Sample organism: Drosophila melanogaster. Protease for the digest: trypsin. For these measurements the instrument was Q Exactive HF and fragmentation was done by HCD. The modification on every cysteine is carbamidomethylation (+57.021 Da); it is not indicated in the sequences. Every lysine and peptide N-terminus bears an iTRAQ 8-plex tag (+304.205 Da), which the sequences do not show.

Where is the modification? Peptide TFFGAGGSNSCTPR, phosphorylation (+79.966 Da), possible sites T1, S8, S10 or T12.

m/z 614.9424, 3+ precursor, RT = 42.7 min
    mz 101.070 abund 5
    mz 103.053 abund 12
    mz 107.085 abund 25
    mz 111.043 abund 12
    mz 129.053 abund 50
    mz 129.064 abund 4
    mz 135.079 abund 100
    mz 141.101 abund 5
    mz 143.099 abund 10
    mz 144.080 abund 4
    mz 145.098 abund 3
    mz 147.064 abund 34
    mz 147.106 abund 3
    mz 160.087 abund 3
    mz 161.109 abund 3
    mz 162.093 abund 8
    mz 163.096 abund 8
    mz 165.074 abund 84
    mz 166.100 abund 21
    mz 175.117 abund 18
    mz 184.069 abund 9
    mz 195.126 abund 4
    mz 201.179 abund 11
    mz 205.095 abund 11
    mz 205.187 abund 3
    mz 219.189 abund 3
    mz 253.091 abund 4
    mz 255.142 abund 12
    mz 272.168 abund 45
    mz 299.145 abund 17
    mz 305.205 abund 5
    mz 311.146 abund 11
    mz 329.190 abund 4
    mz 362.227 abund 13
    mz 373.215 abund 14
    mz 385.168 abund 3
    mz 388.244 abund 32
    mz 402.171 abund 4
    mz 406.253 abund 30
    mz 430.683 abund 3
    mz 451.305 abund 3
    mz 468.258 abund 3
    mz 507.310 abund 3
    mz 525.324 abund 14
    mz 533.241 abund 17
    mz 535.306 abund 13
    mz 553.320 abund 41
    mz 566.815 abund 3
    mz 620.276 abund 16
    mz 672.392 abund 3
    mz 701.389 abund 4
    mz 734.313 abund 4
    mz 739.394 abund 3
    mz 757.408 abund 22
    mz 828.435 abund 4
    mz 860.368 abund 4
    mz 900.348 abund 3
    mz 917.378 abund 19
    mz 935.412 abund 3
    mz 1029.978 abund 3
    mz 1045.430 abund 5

TFFGAGGS(ph)NSCTPR, with S8 as the site. It is S8, and not S10, that fits y(5) at 620.276 and y(6) at 734.313. Evidence: y(3) at 373.215, y(4) at 533.241 and y(5) at 620.276. Fits S8. Does not fit T12. Supporting ion data: b(1) at 406.253, b(2) at 553.320 and b(4) at 757.408. Fit: S8, not T1.

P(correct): 0.99
Peak assignments: 175.117: y(1) | 255.142: y(2)-NH3 | 272.168: y(2) | 373.215: y(3) | 402.171: y(7)-H3PO4++ | 406.253: b(1) | 430.683: y(8)-H3PO4++ | 525.324: a(2) | 533.241: y(4) | 535.306: b(2)-H2O | 553.320: b(2) | 620.276: y(5) | 672.392: a(3) | 734.313: y(6) | 739.394: b(4)-H2O | 757.408: b(4) | 828.435: b(5) | 860.368: y(8)-H3PO4 | 917.378: y(9)-H3PO4 | 1045.430: y(11)-H3PO4